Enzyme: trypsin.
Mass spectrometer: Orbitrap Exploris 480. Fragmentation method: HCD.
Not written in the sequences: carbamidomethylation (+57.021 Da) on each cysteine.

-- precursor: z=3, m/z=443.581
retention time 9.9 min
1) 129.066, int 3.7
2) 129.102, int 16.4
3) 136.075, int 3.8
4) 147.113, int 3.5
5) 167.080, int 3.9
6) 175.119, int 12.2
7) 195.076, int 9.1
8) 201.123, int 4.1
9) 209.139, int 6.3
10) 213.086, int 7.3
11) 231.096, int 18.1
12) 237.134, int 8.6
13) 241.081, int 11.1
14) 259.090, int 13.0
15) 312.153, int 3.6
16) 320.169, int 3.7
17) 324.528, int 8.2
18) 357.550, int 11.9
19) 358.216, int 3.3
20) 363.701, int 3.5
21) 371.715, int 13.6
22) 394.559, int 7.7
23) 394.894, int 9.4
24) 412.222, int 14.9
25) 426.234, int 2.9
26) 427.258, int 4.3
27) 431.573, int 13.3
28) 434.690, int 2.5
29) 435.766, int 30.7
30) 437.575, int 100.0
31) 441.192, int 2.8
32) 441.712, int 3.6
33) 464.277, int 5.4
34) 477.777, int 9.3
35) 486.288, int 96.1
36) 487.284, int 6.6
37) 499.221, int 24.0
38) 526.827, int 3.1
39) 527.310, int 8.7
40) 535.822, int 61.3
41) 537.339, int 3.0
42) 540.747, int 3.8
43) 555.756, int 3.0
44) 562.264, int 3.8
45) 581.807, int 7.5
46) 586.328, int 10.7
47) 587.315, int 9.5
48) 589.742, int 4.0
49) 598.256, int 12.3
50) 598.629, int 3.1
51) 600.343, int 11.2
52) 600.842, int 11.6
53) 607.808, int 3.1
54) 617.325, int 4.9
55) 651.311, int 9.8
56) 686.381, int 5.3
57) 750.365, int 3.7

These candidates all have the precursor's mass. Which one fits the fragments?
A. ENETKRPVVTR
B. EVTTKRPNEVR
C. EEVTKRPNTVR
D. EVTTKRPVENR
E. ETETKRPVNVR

Choose C, EEVTKRPNTVR. Totals of matched b and y ions: 2 for A, 3 for B, 8 for C, 3 for D and 3 for E.

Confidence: very high
Fragment annotation:
- 175.119: y_1
- 586.328: y_5
- 371.715: y_6^2
- 435.766: y_7^2
- 486.288: y_8^2
- 324.528: y_8^3
- 535.822: y_9^2
- 357.550: y_9^3
- 600.343: y_10^2
- 259.090: b_2
- 427.258: y_7-NH3^2
- 477.777: y_8-NH3^2
- 526.827: y_9-H2O^2
- 527.310: y_9-NH3^2
- 241.081: b_2-H2O
- 441.192: b_4-H2O
- 412.222: b_7-NH3^2
- 231.096: a_2
- 437.575: prec-H2O^3
- 201.123: internal-VT
- 600.842: y_10^2 M+1